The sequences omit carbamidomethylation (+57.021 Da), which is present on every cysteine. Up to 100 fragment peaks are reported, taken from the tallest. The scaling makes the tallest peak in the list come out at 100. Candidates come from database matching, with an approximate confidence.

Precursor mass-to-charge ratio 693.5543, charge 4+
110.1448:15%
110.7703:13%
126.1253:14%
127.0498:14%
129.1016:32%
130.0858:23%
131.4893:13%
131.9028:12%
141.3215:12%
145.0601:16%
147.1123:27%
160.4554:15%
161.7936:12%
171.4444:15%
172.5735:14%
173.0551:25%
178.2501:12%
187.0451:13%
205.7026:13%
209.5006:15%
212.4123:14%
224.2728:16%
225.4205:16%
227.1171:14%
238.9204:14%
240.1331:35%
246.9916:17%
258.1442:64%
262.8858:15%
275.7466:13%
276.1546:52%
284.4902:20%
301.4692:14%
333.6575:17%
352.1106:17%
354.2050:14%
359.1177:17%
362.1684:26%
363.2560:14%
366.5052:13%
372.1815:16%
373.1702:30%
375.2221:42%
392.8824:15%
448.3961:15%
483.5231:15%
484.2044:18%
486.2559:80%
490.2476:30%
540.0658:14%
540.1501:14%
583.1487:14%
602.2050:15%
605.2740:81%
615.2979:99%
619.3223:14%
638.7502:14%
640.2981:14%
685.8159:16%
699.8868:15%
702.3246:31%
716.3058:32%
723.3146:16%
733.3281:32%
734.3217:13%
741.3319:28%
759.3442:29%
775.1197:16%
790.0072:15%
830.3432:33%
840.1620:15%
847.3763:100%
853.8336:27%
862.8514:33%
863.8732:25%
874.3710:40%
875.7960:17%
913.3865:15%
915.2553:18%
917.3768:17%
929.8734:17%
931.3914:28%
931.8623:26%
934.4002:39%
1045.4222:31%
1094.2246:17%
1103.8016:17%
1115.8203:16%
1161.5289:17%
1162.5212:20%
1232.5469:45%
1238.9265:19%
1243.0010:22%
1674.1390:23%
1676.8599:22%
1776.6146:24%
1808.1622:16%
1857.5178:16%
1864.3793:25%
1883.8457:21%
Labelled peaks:
y1: 147.1123
y2: 276.1546
y3: 375.2221
y4: 490.2476
y5: 605.2740
y6: 733.3281
y7: 847.3763
y8: 934.4002
y10: 1161.5289
y11: 1232.5469
y15^2+: 863.8732
b2: 258.1442
b3: 373.1702
b4: 486.2559
b5: 615.2979
b6: 702.3246
b7: 759.3442
b8: 874.3710
b9: 931.3914
b10: 1045.4222
b16^2+: 862.8514
y1-18: 129.1016
y1-17: 130.0858
y6-17: 716.3058
y7-17: 830.3432
y8-17: 917.3768
b2-18: 240.1331
b7-18: 741.3319
b9-18: 913.3865
b16-18^2+: 853.8336
SG-18 internal: 127.0498
SG internal: 145.0601
GD internal: 173.0551
QDD internal: 359.1177
Leading candidate: KEDLESGDGNNN[Deamidated]QHANLSNQDDVEK
ID confidence: low, 40%
Alternative assignments: KEDLESGDGNN[Deamidated]NQHANLSNQDDVEK (very low, 20%); KEDLESGDGNNNQHAN[Deamidated]LSNQDDVEK (very low, 20%); KEDLESGDGNNNQ[Deamidated]HANLSNQDDVEK (very low, 15%)
These differ only in where the modification sits.
Protein: Acrosomal protein KIAA1210 (KIAA1210, Q9ULL0)
Residues: 1450-1474
Precursor neutral mass: 2770.188 Da

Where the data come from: Biological source: Homo sapiens. Conditions of this sample: clinical group: histologically normal; time: adult; material: testis; extract: basic reversed-phase peptide fractionation; method: basic reversed-phase fractionation, LTQ Orbitrap Elite; fraction: 08. Digest: trypsin. How were the ions fragmented? By HCD.